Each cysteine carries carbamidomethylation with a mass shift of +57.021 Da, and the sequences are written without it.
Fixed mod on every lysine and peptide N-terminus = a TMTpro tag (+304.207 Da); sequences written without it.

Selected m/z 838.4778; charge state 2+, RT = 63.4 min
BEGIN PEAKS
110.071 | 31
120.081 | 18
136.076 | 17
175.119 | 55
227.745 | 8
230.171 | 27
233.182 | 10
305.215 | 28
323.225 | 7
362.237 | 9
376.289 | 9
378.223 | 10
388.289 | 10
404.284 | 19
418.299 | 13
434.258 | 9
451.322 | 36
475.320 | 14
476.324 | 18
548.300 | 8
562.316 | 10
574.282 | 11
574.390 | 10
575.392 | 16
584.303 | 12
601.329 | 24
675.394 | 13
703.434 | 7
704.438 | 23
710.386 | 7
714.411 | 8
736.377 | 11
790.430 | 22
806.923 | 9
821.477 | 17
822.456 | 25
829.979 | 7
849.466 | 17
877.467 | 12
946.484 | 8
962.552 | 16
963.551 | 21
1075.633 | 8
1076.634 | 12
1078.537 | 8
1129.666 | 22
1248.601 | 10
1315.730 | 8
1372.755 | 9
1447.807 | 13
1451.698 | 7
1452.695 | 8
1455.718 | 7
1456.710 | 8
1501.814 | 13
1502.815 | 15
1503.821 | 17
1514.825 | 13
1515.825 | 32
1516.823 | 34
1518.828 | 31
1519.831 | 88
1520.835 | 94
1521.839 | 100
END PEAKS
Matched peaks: 175.119 y1 +R; 601.329 y5; 714.411 y6 +I; 362.237 b1 +G; 548.300 b3 +GE; 736.377 b5 +TS; 849.466 b6 +L; 962.552 b7 +I; 1075.633 b8 +I; 584.303 y5-NH3; 829.979 parent-NH3++; 305.215 tag ion
Best match: GGETSLIIPSLER, probability 90%
Neutral mass: 1674.941 Da

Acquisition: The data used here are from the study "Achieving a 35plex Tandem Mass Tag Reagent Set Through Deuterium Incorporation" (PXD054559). The biological material was derived from Homo sapiens. Recorded for this sample: material: cells. Proteins were proteolysed with trypsin. MS2 fragmentation method: HCD.